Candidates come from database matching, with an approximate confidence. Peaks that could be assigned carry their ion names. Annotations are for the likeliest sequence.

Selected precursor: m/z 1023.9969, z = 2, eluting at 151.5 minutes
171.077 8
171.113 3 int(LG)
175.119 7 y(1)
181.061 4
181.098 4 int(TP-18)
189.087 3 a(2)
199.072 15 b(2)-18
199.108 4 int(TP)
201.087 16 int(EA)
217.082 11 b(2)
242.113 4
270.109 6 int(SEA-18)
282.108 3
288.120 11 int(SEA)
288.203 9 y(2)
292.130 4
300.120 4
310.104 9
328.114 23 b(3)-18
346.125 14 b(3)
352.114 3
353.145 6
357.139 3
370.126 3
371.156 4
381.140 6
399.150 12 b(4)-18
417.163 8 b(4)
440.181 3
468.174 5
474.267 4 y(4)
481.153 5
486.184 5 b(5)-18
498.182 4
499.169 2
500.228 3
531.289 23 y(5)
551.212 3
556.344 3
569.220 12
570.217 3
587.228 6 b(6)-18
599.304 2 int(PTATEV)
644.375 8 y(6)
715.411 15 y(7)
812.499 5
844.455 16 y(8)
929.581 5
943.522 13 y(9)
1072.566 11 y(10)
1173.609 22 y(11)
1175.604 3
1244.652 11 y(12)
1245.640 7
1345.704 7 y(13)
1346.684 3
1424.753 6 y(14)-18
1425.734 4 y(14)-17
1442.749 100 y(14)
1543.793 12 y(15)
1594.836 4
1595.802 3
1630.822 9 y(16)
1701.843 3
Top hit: ESEASTPTATEVEALGGELR 99%
Mods: none
Molecular formula: C84H139N23O36
Theoretical neutral mass: 2045.9753 Da
Mass error: +1.9 ppm
Explained intensity: 75%
Backbone bonds with an ion: 17 of 19
From protein: FERM domain-containing protein 5 (FRMD5, Q7Z6J6)
Taxon: Homo sapiens

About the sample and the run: Sample species: Homo sapiens. Sample conditions: material: cell line; strain: OVCAR3. Cleavage enzyme: trypsin. Precursor fragmentation: HCD.